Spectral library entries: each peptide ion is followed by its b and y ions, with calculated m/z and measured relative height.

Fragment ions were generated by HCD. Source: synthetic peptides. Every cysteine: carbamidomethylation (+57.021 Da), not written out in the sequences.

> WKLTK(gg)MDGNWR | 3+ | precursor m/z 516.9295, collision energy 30
158.094 1 b2^2+
175.119 12 y1
315.182 12 b2
361.198 10 y2
386.229 5 b5^2+
389.669 4 y6^2+
428.266 9 b3
451.749 2 b6^2+
475.241 12 y3
509.263 3 b7^2+
510.738 20 y7^2+
529.313 6 b4
532.263 78 y4
561.261 23 y8^2+
617.803 18 y9^2+
647.290 100 y5
681.851 38 y10^2+
771.451 6 b5
778.330 65 y6
902.492 2 b6
1020.468 5 y7
1121.516 5 y8

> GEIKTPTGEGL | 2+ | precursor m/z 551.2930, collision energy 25
132.102 36 y1
187.071 53 b2
189.123 100 y2
300.155 24 b3
318.166 7 y3
375.187 9 y4
392.714 5 b8^2+
428.250 12 b4
457.235 7 b9^2+
458.261 26 y9^2+
485.746 27 b10^2+
529.298 16 b5
573.288 28 y6
674.336 34 y7
727.398 28 b7
784.420 30 b8
802.430 72 y8
913.463 89 b9
915.515 55 y9
970.484 64 b10

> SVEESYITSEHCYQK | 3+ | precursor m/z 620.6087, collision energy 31
147.113 20 y1
187.108 85 b2
275.171 6 y2
316.150 13 b3
438.235 9 y3
476.203 7 y7^2+
526.727 43 y8^2+
583.269 35 y9^2+
598.265 24 y4
664.801 28 y10^2+
708.317 50 y11^2+
735.324 34 y5
772.838 32 y12^2+
837.359 94 y13^2+
864.367 16 y6
951.399 39 y7
1052.447 100 y8
1165.531 36 y9
1328.594 6 y10
1415.626 3 y11

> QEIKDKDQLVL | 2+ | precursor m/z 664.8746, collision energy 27
132.102 12 y1
231.170 38 y2
258.108 46 b2
371.193 27 b3
472.313 8 y4
549.793 35 b9^2+
599.327 100 b10^2+
715.435 8 y6
830.462 15 y7
857.436 15 b7
958.557 27 y8
985.495 12 b8
1071.641 27 y9
1098.579 15 b9

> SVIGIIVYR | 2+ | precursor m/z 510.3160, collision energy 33
175.119 6 y1
187.108 31 b2
300.192 3 b3
332.213 1 y5^2+
338.182 5 y2
357.213 7 b4
437.251 15 y3
550.335 41 y4
663.419 16 y5
720.440 100 y6
833.524 69 y7

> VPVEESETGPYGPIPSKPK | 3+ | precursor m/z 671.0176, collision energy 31
147.113 2 y1
197.128 15 b2
244.166 22 y2
278.676 10 y5^2+
296.197 3 b3
372.261 5 y3
383.745 6 y7^2+
412.255 8 y8^2+
425.239 4 b4
459.293 4 y4
542.313 13 y10^2+
554.282 6 b5
556.345 100 y5
570.824 5 y11^2+
621.348 3 y12^2+
641.314 3 b6
669.429 5 y6
729.385 3 y14^2+
766.482 33 y7
770.357 6 b7
793.907 2 y15^2+
823.504 31 y8
858.428 7 y16^2+
871.404 3 b8
907.962 6 y17^2+
928.426 22 b9
956.489 4 y18^2+
986.567 9 y9
1083.620 4 y10
1140.641 3 y11
1188.542 2 b11
1241.689 1 y12
1245.563 4 b12

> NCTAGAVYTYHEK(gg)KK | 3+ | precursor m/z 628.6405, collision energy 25
275.081 27 b2
376.129 5 b3
447.166 2 b4
517.346 1 y3
524.283 2 y7^2+
605.814 7 y8^2+
646.388 1 y4
655.349 11 y9^2+
690.867 7 y10^2+
719.378 43 y11^2+
754.896 54 y12^2+
783.447 2 y5
805.420 100 y13^2+
885.436 3 y14^2+
946.510 2 y6
1047.558 2 y7
1210.621 2 y8

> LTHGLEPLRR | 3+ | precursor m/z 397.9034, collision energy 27
175.119 11 y1
215.139 7 b2
271.182 34 y4^2+
335.703 3 y5^2+
352.198 3 b3
392.245 10 y6^2+
409.219 2 b4
420.756 100 y7^2+
489.286 75 y8^2+
539.809 30 y9^2+
541.357 5 y4